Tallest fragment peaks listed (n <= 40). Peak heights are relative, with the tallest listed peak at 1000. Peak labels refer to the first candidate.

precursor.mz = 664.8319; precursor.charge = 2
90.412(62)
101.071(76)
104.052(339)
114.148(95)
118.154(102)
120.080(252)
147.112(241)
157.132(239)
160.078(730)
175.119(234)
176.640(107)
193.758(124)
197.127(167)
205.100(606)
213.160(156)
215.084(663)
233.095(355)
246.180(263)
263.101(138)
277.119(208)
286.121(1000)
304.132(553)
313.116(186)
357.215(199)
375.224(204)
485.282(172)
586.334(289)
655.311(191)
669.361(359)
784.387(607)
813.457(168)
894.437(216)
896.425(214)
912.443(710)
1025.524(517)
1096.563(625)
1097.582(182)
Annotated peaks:
y1: 147.112
y2: 246.180
y3: 375.224
y5: 669.361
y6: 784.387
y7: 912.443
y8: 1025.524
y9: 1096.563
b2: 233.095
b3: 304.132
y3-H2O: 357.215
y7-H2O: 894.437
b2-H2O: 215.084
b3-H2O: 286.121
a2: 205.100
internal-DF: 263.101
internal-FE: 277.119
imm Q: 101.071
imm M: 104.052
imm F: 120.080
Candidates, best first: {"MTALQDFFEVK": "99%"}
Modified residues: none | Chemical formula: C61H93N13O18S | Calculated monoisotopic mass: 1327.6482 Da | Precursor mass error: +0.8 ppm | Explained intensity: 70% | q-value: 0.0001 | Order not fixed by the main ion series: M1-T2

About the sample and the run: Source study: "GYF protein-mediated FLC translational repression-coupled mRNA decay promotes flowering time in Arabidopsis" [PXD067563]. Sample species: Arabidopsis thaliana. Recorded for this sample: material: seedlings; time: 1 week old; genotype: wild type; treatment: GFP-Trap pull-down; extract: GFP-Trap immunoprecipitate, on-bead digest. Digestion enzyme: trypsin. Tandem mass spectra were obtained on Orbitrap Eclipse by means of HCD fragmentation.